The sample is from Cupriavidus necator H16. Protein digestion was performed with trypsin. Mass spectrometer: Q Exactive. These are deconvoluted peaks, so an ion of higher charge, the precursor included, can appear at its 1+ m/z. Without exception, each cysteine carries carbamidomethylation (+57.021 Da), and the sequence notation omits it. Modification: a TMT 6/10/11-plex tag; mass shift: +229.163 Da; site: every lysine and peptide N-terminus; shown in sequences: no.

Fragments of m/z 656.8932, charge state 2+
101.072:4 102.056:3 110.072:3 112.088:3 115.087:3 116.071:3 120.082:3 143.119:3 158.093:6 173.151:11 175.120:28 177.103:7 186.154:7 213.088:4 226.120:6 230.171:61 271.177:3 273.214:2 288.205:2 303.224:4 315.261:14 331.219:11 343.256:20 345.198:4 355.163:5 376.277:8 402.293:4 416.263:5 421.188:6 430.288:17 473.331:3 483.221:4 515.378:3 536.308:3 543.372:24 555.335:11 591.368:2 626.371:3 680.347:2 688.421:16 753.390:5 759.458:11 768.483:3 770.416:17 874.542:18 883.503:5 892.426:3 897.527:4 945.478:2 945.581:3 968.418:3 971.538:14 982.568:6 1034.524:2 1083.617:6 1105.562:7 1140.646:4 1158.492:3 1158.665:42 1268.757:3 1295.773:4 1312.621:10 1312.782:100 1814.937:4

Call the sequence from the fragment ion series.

A neutral mass of 1311.772 Da follows from the precursor at m/z 656.8932 with charge 2+.

y-ion ladder, read starting at the C-terminus, from H2O plus a proton (19.018):
y1 175.120: +156.102 = R
y2 288.205: +113.085 = L/I
y3 416.263: +128.058 = Q
y 770.416: +354.153 = unidentified residues
y 883.503: +113.087 = L/I
y 982.568: +99.065 = V
The last y ion falls 330.21 short of MH+, which corresponds to T with the terminal +229.16

Stepping through the b ions from the N-terminus, beginning from a proton (1.007):
b1 331.219: +330.212 = T with the terminal +229.16
b2 430.288: +99.069 = V
b3 543.372: +113.084 = L/I
b5 768.483: +225.111 = a gap that may be P + Q (this step gives no order)
b6 897.527: +129.044 = E
MH+ less water exceeds the last b ion by 397.24, corresponding to unidentified residues

That gives TVL<gap 225.111>EQLR; these steps do not settle the rest. L is written for L/I.

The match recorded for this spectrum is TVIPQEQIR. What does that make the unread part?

225.111 = PQ (calculated 225.111)
Calculated mass 1311.771 Da; observed 1311.772 Da.

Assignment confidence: firm
Assigned peaks: {"175.120": "y1", "288.205": "y2", "416.263": "y3", "770.416": "y6", "883.503": "y7", "982.568": "y8", "331.219": "b1", "430.288": "b2", "543.372": "b3", "768.483": "b5", "897.527": "b6", "158.093": "y1-NH3", "271.177": "y2-NH3", "753.390": "y6-NH3", "303.224": "a1", "402.293": "a2", "515.378": "a3", "1312.782": "parent", "355.163": "internal PQE", "483.221": "internal PQEQ", "101.072": "imm. Q", "102.056": "imm. E", "112.088": "imm. R-NH3", "230.171": "cleaved tag"}